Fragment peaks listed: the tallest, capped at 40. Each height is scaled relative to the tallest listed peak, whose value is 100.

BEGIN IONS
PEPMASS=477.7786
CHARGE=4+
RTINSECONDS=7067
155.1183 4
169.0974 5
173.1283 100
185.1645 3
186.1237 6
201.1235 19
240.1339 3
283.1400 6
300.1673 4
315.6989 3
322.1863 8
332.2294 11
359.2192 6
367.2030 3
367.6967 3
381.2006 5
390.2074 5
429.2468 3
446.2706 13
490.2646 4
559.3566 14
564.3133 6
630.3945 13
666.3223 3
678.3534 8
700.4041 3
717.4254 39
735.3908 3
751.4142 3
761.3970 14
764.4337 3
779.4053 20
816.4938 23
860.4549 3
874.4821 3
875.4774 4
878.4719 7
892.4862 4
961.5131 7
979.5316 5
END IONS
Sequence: TVLAHLENTIVSALNK[Carbamidomethyl]K
Confidence in the match: likely, 65%
Not ruled out: TVLAHLENTIVSALNKK[Carbamidomethyl] - long shot, 10%
Measured neutral mass: 1907.085 Da
Identified fragments under the best match:
  332.23 y2 +K[Carbamidomethyl]K
  446.27 y3 +N
  559.36 y4 +L
  630.39 y5 +A
  315.70 y5 2+
  717.43 y6 +S
  359.22 y6 2+
  816.49 y7 +V
  201.12 b2 +TV
  764.43 b7
  878.47 b8 +N
  490.26 b9 2+ +T
  429.25 y3-NH3
  700.40 y6-NH3
  860.45 b8-H2O
  961.51 b9-H2O
  173.13 a2
  300.17 int(NK[Carbamidomethyl])
  322.19 int(LAH)

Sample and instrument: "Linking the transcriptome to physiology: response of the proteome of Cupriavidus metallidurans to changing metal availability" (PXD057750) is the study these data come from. The sample analysed here came from Cupriavidus metallidurans CH34. Recorded for this sample: medium: Tris-buffered mineral salt medium with sodium gluconate. The protease used was trypsin. MS2 spectra: HCD, acquired on Orbitrap Exploris 480.